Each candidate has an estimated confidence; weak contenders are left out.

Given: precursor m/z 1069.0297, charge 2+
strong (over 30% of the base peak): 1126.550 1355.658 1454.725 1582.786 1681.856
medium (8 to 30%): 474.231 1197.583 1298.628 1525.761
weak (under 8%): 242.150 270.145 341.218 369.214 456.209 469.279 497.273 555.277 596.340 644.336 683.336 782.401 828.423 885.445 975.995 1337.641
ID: GEP[Oxidation]GVVGAVGTAGPSGPSGLP[Oxidation]GER
Chance of being right: 70%
Matched peaks: 1355.658 is y15, 1582.786 is y18, 1126.550 is y12, 1681.856 is y19, 1454.725 is y16, 1197.583 is y13, 1298.628 is y14, 1525.761 is y17, 474.231 is y4, 1337.641 is y15-H2O, 885.445 is y9, 828.423 is y8, 497.273 is int P[Oxidation]GVVGA, 683.336 is b8, 975.995 is y22²⁺, 456.209 is b5, 782.401 is b9, 270.145 is int P[Oxidation]GV, 555.277 is b6, 369.214 is int P[Oxidation]GVV, 644.336 is y6

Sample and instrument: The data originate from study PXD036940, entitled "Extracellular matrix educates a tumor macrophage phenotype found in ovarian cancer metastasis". The origin of the sample is Homo sapiens. Recorded for this sample: clinical group: ovarian cancer metastasis; extract: ECM enrichment, urea solubilization, trypsin digest. Cleavage enzyme: trypsin. The instrument used was Q Exactive.